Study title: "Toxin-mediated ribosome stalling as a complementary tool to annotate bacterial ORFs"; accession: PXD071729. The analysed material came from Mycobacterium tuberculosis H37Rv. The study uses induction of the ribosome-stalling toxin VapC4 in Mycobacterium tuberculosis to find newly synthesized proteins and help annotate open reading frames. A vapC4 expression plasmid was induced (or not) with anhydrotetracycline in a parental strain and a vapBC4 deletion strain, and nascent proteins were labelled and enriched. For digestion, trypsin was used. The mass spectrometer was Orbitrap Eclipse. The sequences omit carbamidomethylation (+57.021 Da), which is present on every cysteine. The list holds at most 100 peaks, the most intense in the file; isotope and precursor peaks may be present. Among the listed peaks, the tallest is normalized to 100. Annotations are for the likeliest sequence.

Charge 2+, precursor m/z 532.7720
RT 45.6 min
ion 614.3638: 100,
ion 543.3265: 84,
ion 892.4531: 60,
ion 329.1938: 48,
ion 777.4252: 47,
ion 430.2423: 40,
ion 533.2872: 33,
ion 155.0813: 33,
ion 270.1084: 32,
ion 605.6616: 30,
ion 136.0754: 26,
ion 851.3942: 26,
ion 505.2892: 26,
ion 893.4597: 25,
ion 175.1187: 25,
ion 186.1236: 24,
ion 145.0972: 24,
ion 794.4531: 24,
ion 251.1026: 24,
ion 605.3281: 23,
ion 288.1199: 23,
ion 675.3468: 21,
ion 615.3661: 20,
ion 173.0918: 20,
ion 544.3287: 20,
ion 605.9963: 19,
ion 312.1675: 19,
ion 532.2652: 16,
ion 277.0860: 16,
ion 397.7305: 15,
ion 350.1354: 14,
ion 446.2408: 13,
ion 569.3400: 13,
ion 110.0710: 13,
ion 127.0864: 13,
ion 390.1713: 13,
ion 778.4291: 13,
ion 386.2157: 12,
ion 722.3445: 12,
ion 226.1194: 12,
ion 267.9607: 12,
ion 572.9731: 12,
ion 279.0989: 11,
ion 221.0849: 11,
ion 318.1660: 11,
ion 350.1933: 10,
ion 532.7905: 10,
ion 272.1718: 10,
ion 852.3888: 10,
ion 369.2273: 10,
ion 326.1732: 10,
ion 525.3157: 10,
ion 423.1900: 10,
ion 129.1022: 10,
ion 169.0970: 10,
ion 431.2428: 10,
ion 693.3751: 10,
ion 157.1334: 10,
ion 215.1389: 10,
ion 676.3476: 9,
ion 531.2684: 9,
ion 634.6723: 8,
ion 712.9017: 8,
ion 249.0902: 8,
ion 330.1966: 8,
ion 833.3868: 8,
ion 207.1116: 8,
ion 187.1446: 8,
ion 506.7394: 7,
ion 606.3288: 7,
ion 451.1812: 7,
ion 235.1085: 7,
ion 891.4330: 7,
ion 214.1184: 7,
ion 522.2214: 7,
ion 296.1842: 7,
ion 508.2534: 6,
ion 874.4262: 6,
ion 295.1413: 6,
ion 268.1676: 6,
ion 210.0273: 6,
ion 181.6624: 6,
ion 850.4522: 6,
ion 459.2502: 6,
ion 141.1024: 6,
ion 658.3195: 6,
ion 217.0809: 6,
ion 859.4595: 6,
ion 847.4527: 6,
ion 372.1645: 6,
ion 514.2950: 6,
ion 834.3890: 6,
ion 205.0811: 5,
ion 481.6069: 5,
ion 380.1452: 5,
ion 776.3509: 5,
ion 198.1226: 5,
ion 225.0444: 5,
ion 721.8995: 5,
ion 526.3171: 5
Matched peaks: 136.0754 (immonium Y), 145.0972 (a2), 155.0813 (b2-H2O), 173.0918 (b2), 175.1187 (y1), 187.1446 (internal LT-CO), 207.1116 (internal YA-CO), 215.1389 (internal LT), 217.0809 (internal TD), 235.1085 (internal YA), 251.1026 (internal DY-CO), 270.1084 (b3-H2O), 279.0989 (internal DY), 288.1199 (b3), 312.1675 (y3-NH3), 329.1938 (y3), 330.1966 (y3 M+1), 350.1354 (internal DYA), 380.1452 (internal TDY), 423.1900 (a4), 430.2423 (y4), 431.2428 (y4 M+1), 451.1812 (b4), 522.2214 (b5), 525.3157 (y5-H2O), 526.3171 (y5-H2O M+1), 543.3265 (y5), 544.3287 (y5 M+1), 614.3638 (y6), 615.3661 (y6 M+1), 777.4252 (y7), 778.4291 (y7 M+1), 892.4531 (y8), 893.4597 (y8 M+1)
Potential peptides:
#1 ATDYALTPGR, 99%
PTMs: none
Molecular formula: C46H73N13O16
Monoisotopic mass: 1063.5298 Da
Neutral mass: 1063.529 Da
Stretches of unproven order: A1-T2, P8-G9